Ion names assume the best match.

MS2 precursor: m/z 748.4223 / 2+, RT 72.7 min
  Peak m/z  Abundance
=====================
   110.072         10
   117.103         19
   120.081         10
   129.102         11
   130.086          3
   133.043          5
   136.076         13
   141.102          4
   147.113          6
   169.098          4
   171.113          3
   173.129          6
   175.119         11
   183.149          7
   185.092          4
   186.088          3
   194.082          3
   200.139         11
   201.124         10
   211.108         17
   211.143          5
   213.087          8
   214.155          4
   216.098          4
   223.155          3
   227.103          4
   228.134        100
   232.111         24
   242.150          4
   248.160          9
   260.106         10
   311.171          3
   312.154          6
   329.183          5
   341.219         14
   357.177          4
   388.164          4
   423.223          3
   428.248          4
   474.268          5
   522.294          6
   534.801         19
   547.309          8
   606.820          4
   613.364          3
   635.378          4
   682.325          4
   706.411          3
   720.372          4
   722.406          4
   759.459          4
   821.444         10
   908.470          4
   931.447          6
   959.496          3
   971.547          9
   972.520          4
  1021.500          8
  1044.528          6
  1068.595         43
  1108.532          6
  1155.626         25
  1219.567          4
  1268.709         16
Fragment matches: y1 (147.113) | y2 (248.160) | y5 (547.309) | y7 (759.459) | y9 (971.547) | y10 (1068.595) | y10^2 (534.801) | y11 (1155.626) | y12 (1268.709) | b2 (228.134) | b3 (341.219) | b4 (428.248) | y1-H2O (129.102) | y1-NH3 (130.086) | b2-NH3 (211.108) | a2 (200.139) | internal IS-CO (173.129) | internal SP (185.092) | internal IS (201.124) | internal PD (213.087) | internal QI-CO (214.155) | internal QI (242.150) | internal QIS-H2O (311.171) | internal QIS (329.183) | internal PPDL (423.223) | internal PPDLV (522.294) | internal PPDLVL (635.378)
Rank 1: VQISPPDLVLADTK 99%
Mods: none
Calculated monoisotopic mass: 1494.8294 Da
Precursor error: +0.5 ppm
Bonds covered: 8 of 13
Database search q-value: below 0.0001
From protein: Response regulator (MXAN_2050, Q1DAP4)
Residues: 43-56
Observed mass: 1494.830 Da
Stretches of unproven order: V1-Q2, P6-D7, L8-V9, L10-D12

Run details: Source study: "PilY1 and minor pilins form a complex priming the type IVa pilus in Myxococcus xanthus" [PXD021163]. Organism: Myxococcus xanthus DK 1622. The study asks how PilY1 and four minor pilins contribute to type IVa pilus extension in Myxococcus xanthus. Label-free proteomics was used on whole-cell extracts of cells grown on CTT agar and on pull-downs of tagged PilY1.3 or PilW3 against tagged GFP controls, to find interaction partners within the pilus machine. Conditions of this sample: strain: DK1622 derivative. Proteolysis was carried out with trypsin. Instrument = Q Exactive.